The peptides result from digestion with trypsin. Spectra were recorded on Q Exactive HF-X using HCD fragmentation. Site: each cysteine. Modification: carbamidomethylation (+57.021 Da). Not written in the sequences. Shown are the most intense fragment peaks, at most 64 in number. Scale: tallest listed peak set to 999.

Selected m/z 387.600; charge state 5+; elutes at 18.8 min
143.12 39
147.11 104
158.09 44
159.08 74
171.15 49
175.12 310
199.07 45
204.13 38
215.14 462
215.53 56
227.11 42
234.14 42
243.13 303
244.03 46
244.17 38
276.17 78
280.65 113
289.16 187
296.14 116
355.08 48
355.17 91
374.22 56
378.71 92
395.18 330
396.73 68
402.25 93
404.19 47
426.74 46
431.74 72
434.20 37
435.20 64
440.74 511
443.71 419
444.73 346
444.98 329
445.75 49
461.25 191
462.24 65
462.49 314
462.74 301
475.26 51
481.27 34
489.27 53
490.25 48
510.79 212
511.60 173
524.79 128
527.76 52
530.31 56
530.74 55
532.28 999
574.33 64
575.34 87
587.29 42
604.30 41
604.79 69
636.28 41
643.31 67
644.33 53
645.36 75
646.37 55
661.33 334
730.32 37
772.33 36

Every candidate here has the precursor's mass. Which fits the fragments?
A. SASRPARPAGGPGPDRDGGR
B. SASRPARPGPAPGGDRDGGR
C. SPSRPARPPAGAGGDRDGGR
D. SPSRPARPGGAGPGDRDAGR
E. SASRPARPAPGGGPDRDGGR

B = SASRPARPGPAPGGDRDGGR. The counts of b and y ions that match are 8 for A, 15 for B, 6 for C, 2 for D and 11 for E.

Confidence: high, 99%
Peaks accounted for:
m/z 175.12: y1
m/z 289.16: y3
m/z 404.19: y4
m/z 280.65: y5++
m/z 395.18: y8++
m/z 443.71: y9++
m/z 296.14: y9+++
m/z 527.76: y11++
m/z 604.79: y13++
m/z 511.60: y16+++
m/z 159.08: b2
m/z 440.74: b9++
m/z 489.27: b10++
m/z 524.79: b11++
m/z 587.29: b19+++
m/z 158.09: y1-NH3
m/z 435.20: y9-NH3++
m/z 431.74: b9-H2O++